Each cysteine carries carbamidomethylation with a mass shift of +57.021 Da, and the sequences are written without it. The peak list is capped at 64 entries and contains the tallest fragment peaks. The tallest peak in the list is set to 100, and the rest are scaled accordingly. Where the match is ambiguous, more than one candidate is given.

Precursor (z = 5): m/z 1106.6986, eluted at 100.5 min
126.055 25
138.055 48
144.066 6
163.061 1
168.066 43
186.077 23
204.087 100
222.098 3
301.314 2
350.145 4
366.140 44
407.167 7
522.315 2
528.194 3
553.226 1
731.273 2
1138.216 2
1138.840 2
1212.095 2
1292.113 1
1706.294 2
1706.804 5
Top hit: no peptide assigned
Precursor neutral mass: 5528.457 Da

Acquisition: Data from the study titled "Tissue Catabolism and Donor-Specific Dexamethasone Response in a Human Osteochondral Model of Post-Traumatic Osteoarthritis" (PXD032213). Species sampled: Homo sapiens. The sample: material: articular cartilage; clinical group: normal (Collins grade 0-1); treatment: no treatment; time: 21 days culture; medium: low-glucose phenol red-free DMEM. The digesting enzyme was trypsin. Instrument used: Q Exactive HF-X. Fragmentation used: HCD.